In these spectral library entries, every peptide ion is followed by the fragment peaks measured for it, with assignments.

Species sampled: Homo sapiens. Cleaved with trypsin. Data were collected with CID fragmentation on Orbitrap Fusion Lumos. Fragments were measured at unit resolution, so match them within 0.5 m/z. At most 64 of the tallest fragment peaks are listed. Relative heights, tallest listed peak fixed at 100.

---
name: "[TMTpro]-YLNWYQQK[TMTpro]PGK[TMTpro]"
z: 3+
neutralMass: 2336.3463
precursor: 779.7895
data:
  - {mz: 230.1, intensity: 2}
  - {mz: 305.1, intensity: 2}
  - {mz: 388.1, intensity: 4}
  - {mz: 451.2, intensity: 5, label: "y1+"}
  - {mz: 468.2, intensity: 4, label: "b1+"}
  - {mz: 508.3, intensity: 2, label: "y2+"}
  - {mz: 519.5, intensity: 11, label: "y4++"}
  - {mz: 531.0, intensity: 2}
  - {mz: 548.4, intensity: 2}
  - {mz: 574.9, intensity: 2}
  - {mz: 581.2, intensity: 6, label: "b2+"}
  - {mz: 583.3, intensity: 9, label: "y5++"}
  - {mz: 587.0, intensity: 3}
  - {mz: 604.2, intensity: 4}
  - {mz: 605.3, intensity: 61, label: "y3+"}
  - {mz: 606.2, intensity: 6, label: "y3+ 13C"}
  - {mz: 638.8, intensity: 4}
  - {mz: 647.4, intensity: 4, label: "y6++"}
  - {mz: 678.3, intensity: 5, label: "b3-NH3+"}
  - {mz: 695.3, intensity: 9, label: "b3+"}
  - {mz: 727.5, intensity: 3}
  - {mz: 728.6, intensity: 7}
  - {mz: 729.2, intensity: 2}
  - {mz: 736.7, intensity: 2}
  - {mz: 746.0, intensity: 2}
  - {mz: 749.1, intensity: 3}
  - {mz: 757.7, intensity: 2}
  - {mz: 761.4, intensity: 2}
  - {mz: 768.5, intensity: 2}
  - {mz: 821.9, intensity: 7, label: "y8++"}
  - {mz: 852.5, intensity: 6}
  - {mz: 853.3, intensity: 3}
  - {mz: 858.3, intensity: 3}
  - {mz: 867.0, intensity: 100, label: "b8++"}
  - {mz: 878.8, intensity: 6}
  - {mz: 881.3, intensity: 7, label: "b4+"}
  - {mz: 882.9, intensity: 2}
  - {mz: 935.4, intensity: 9}
  - {mz: 936.4, intensity: 2}
  - {mz: 943.7, intensity: 2}
  - {mz: 953.4, intensity: 2}
  - {mz: 1016.9, intensity: 4}
  - {mz: 1017.8, intensity: 3}
  - {mz: 1037.5, intensity: 3, label: "y4+"}
  - {mz: 1045.0, intensity: 3}
  - {mz: 1054.6, intensity: 14}
  - {mz: 1081.8, intensity: 8}
  - {mz: 1082.8, intensity: 9}
  - {mz: 1083.6, intensity: 2}
  - {mz: 1087.1, intensity: 2}
  - {mz: 1089.9, intensity: 5}
  - {mz: 1090.6, intensity: 75}
  - {mz: 1091.3, intensity: 38}
  - {mz: 1092.1, intensity: 75}
  - {mz: 1104.4, intensity: 6}
  - {mz: 1105.2, intensity: 3}
  - {mz: 1172.5, intensity: 5, label: "b6+"}
  - {mz: 1173.4, intensity: 3, label: "b6+ 13C"}
  - {mz: 1300.7, intensity: 7}
  - {mz: 1317.6, intensity: 2}
  - {mz: 1403.5, intensity: 2}
  - {mz: 1503.8, intensity: 2}
  - {mz: 1575.9, intensity: 4}
  - {mz: 1577.8, intensity: 3}
Conf.: 99%

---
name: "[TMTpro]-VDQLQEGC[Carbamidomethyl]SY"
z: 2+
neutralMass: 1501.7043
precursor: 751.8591
data:
  - {mz: 251.1, intensity: 3, label: "y2-H2O+"}
  - {mz: 269.1, intensity: 10, label: "y2+"}
  - {mz: 305.0, intensity: 2}
  - {mz: 320.1, intensity: 3}
  - {mz: 380.8, intensity: 4}
  - {mz: 404.2, intensity: 12, label: "b1+"}
  - {mz: 429.1, intensity: 5, label: "y3+"}
  - {mz: 434.1, intensity: 2}
  - {mz: 444.9, intensity: 4}
  - {mz: 451.2, intensity: 4}
  - {mz: 468.0, intensity: 5, label: "y4-H2O+"}
  - {mz: 486.1, intensity: 11, label: "y4+"}
  - {mz: 509.2, intensity: 20}
  - {mz: 509.9, intensity: 2}
  - {mz: 519.2, intensity: 5, label: "b2+"}
  - {mz: 537.7, intensity: 44}
  - {mz: 546.3, intensity: 19}
  - {mz: 551.7, intensity: 2}
  - {mz: 572.2, intensity: 19}
  - {mz: 594.7, intensity: 3}
  - {mz: 597.0, intensity: 6, label: "y5-H2O+"}
  - {mz: 601.6, intensity: 3}
  - {mz: 606.8, intensity: 13}
  - {mz: 609.3, intensity: 2}
  - {mz: 615.5, intensity: 100, label: "y5+"}
  - {mz: 617.7, intensity: 24}
  - {mz: 638.5, intensity: 2}
  - {mz: 647.2, intensity: 15, label: "b3+"}
  - {mz: 648.2, intensity: 2, label: "b3+ 13C"}
  - {mz: 652.2, intensity: 7}
  - {mz: 661.4, intensity: 17}
  - {mz: 674.3, intensity: 5}
  - {mz: 680.0, intensity: 3}
  - {mz: 688.3, intensity: 4}
  - {mz: 697.3, intensity: 61}
  - {mz: 698.4, intensity: 2}
  - {mz: 711.4, intensity: 9}
  - {mz: 712.8, intensity: 2}
  - {mz: 715.9, intensity: 3}
  - {mz: 716.9, intensity: 10}
  - {mz: 719.7, intensity: 3}
  - {mz: 720.8, intensity: 3}
  - {mz: 721.5, intensity: 3}
  - {mz: 724.9, intensity: 4}
  - {mz: 725.8, intensity: 4}
  - {mz: 729.7, intensity: 2}
  - {mz: 730.8, intensity: 2}
  - {mz: 732.5, intensity: 3, label: "a4+"}
  - {mz: 733.9, intensity: 21}
  - {mz: 736.5, intensity: 2}
  - {mz: 739.9, intensity: 3}
  - {mz: 742.9, intensity: 52, label: "precursor-H2O++"}
  - {mz: 760.3, intensity: 24, label: "b4+"}
  - {mz: 856.2, intensity: 6, label: "y7+"}
  - {mz: 887.4, intensity: 2}
  - {mz: 888.3, intensity: 65, label: "b5+"}
  - {mz: 889.4, intensity: 4, label: "b5+ 13C"}
  - {mz: 984.2, intensity: 2, label: "y8+"}
  - {mz: 1017.4, intensity: 44, label: "b6+"}
  - {mz: 1049.4, intensity: 2}
  - {mz: 1074.5, intensity: 16, label: "b7+"}
  - {mz: 1099.3, intensity: 13, label: "y9+"}
  - {mz: 1234.5, intensity: 28, label: "b8+"}
  - {mz: 1235.7, intensity: 3, label: "b8+ 13C"}
Conf.: 99%